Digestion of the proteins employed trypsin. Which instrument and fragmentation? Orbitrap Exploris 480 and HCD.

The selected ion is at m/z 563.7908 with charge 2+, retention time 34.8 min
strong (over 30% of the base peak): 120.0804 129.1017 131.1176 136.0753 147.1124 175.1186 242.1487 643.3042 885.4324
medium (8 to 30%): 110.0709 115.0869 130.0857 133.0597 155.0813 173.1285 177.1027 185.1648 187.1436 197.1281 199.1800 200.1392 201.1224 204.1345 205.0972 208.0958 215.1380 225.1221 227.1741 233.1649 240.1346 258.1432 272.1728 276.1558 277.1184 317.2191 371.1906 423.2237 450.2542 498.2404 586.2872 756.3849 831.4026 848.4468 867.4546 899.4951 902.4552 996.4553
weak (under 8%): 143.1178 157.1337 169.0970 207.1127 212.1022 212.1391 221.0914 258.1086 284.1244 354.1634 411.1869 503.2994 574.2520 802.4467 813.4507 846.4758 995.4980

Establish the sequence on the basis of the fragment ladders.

The precursor has m/z 563.7908 and charge 2+, which gives a neutral mass of 1125.567 Da.

y-ion ladder, read starting at the C-terminus, from H2O plus a proton (19.018):
y1 147.1124: +128.0946 = K
y2 276.1558: +129.0434 = E
y3 423.2237: +147.0679 = F
y4 586.2872: +163.0635 = Y
y5 643.3042: +57.0170 = G
y6 756.3849: +113.0807 = L/I
y7 885.4324: +129.0475 = E
From the last y ion to the whole peptide (MH+): 241.14 = perhaps L/I + Q (order unknown)

Beginning at a proton (1.007), read the b ions from the N-terminus:
b2 242.1487: +241.1414 = perhaps L/I + Q (order unknown)
b3 371.1906: +129.0419 = E

Putting the steps together: <gap 241.1414>ELGYFEK. This is not a full sequence. I and L are not distinguished.

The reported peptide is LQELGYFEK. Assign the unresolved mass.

The gap of 241.1414 is LQ, calculated 241.143.
Peptide mass: 1125.571 Da (calculated).

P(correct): 99%
Assigned peaks: 120.0804 (F immonium), 129.1017 (y1-H2O), 130.0857 (y1-NH3), 136.0753 (Y immonium), 147.1124 (y1), 221.0914 (internal-GY), 225.1221 (b2-NH3), 242.1487 (b2), 258.1086 (internal-QE), 258.1432 (y2-H2O), 276.1558 (y2), 277.1184 (internal-FE), 354.1634 (b3-NH3), 371.1906 (b3), 423.2237 (y3), 498.2404 (y8-H2O 2+), 586.2872 (y4), 643.3042 (y5), 756.3849 (y6), 885.4324 (y7), 995.4980 (y8-H2O), 996.4553 (y8-NH3)